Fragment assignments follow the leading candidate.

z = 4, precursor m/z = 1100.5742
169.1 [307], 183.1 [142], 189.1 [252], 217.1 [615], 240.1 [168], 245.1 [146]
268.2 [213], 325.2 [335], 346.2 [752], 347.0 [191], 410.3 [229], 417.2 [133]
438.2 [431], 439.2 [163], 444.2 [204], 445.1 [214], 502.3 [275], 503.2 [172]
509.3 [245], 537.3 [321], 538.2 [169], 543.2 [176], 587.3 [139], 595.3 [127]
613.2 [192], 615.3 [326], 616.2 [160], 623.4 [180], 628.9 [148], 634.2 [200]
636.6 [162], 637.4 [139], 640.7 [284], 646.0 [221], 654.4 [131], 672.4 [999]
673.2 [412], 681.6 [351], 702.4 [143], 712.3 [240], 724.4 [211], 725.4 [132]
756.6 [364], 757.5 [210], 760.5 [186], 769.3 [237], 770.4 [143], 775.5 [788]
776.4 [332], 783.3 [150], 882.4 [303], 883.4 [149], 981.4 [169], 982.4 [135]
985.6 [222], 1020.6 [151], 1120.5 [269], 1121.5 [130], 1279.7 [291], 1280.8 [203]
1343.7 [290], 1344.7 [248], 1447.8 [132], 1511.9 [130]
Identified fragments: none
Peptide call: no peptide assigned
Precursor neutral mass: 4398.268 Da

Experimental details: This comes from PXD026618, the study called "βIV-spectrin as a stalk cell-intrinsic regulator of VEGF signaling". The sample comes from Mus musculus. Recorded for this sample: material: endothelial cells. Acquired on Orbitrap Fusion Lumos. Fragments were measured at unit resolution, so match them within 0.5 m/z.